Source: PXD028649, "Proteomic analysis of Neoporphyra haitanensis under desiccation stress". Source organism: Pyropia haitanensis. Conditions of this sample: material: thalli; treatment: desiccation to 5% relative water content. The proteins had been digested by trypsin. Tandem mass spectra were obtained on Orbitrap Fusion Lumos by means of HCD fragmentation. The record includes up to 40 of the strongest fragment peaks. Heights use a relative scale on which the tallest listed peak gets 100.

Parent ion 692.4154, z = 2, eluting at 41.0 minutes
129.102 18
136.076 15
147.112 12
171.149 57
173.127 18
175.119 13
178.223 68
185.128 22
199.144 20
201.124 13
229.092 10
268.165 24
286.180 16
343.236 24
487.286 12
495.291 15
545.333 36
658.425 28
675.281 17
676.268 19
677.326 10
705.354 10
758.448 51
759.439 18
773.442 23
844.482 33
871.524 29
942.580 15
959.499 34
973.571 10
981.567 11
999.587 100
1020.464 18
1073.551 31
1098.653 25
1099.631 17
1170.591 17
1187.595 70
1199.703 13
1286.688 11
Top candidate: LATVGALGTLGSPVK - 99%
PTMs: none
Molecular formula: C62H110N16O19
Precursor error: +2.1 ppm
Cleavages seen: 9 of 14
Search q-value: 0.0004
Source protein: Uncharacterized protein (I4F81_005502, A0ACC3BY21)
Protein positions: 208-222
Neutral mass: 1382.816 Da
Order taken from the database: L1-A2, G8-L10, G11-S12, P13-V14
Interpreted peaks: 129.10 y1-H2O; 147.11 y1; 185.13 b2; 268.17 b3-H2O; 286.18 b3; 343.24 y3; 487.29 y5; 495.29 b6-H2O; 758.45 y8; 871.52 y9; 942.58 y10; 981.57 y11-H2O; 999.59 y11; 1098.65 y12; 1199.70 y13
Probably mixed in: VVNNDADIGDLLK/2 at m/z 693.37, with 199.14 b2; 545.33 y5; 773.44 y7; 844.48 y8; 1073.55 y10; 1187.60 y11